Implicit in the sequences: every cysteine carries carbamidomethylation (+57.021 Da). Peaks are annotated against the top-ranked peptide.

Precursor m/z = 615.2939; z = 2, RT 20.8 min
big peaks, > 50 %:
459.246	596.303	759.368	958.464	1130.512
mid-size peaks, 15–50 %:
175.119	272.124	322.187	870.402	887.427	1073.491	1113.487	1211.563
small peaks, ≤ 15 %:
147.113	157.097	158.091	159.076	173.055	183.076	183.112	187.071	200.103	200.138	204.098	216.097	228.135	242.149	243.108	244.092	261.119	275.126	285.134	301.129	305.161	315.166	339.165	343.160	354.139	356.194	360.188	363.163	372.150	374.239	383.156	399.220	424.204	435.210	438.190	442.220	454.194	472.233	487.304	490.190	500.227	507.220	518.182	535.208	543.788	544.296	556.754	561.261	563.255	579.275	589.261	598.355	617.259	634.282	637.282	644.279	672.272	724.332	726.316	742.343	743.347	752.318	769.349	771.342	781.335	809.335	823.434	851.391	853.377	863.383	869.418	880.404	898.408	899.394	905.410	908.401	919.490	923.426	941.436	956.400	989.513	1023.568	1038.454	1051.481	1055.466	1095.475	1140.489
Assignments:
157.097: b2
158.091: y1-NH3
159.076: DA-CO internal
173.055: GD internal
175.119: y1
187.071: DA internal
200.103: AQ internal
244.092: GDA internal
272.124: b3
275.126: HH internal
285.134: HF internal
301.129: YH internal
305.161: y2-NH3
315.166: a4
322.187: y2
343.160: b4
363.163: AQY internal
372.150: GDAQ internal
438.190: YHH internal
442.220: y3-NH3
454.194: b5-NH3
459.246: y3
500.227: AQYH internal
556.754: y9-H2O^2
579.275: y4-NH3
596.303: y4
617.259: b6-NH3
634.282: b6
742.343: y5-NH3
743.347: a7
759.368: y5
771.342: b7
870.402: y6-NH3
880.404: a8
887.427: y6
908.401: b8
941.436: y7-NH3
958.464: y7
1055.466: b9
1073.491: y8
1113.487: y9-NH3
1130.512: y9
Leading candidate: VGDAQYHHFR, probability 99%
Modified residues: none | Elemental formula: C55H76N18O15 | Monoisotopic mass: 1228.5738 Da | Protein match: Galectin-7 (LGALS7, P47929) | Organism: Homo sapiens | Neutral mass: 1228.573 Da | Cleavage: one end was not made by the enzyme

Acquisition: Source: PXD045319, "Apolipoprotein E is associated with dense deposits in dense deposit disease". The sample is from Homo sapiens. The study compares the glomerular proteome of two forms of C3 glomerulopathy, dense deposit disease and C3 glomerulonephritis, to explain why deposits appear dense only in dense deposit disease. Glomeruli were laser-microdissected from kidney biopsies of patient cases and controls and analysed by label-free LC-MS/MS. Proteins were cut into peptides with trypsin.